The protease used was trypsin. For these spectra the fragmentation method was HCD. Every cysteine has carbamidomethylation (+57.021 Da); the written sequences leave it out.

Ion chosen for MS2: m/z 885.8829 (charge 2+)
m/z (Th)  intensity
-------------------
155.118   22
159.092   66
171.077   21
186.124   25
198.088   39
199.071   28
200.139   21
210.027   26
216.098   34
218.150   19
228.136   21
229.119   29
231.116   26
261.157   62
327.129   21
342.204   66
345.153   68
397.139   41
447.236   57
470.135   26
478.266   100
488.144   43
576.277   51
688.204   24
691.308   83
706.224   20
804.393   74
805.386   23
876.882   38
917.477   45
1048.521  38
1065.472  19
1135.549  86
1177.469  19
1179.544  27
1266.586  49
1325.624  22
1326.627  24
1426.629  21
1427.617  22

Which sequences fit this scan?
QSECMSMLIDEWNK
Probability: 0.99

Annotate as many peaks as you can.
mz,ion
261.157,y2
447.236,y3
576.277,y4
691.308,y5
804.393,y6
917.477,y7
1048.521,y8
1135.549,y9
1266.586,y10
1426.629,y11
216.098,b2
198.088,b2-H2O
199.071,b2-NH3
327.129,b3-H2O
488.144,b4-NH3
706.224,b6-NH3
1177.469,b10-H2O
876.882,precursor-H2O++
229.119,int ID
342.204,int LID
159.092,Imm-W

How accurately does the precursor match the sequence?
The error is +5.1 ppm, given a calculated m/z of 885.8784.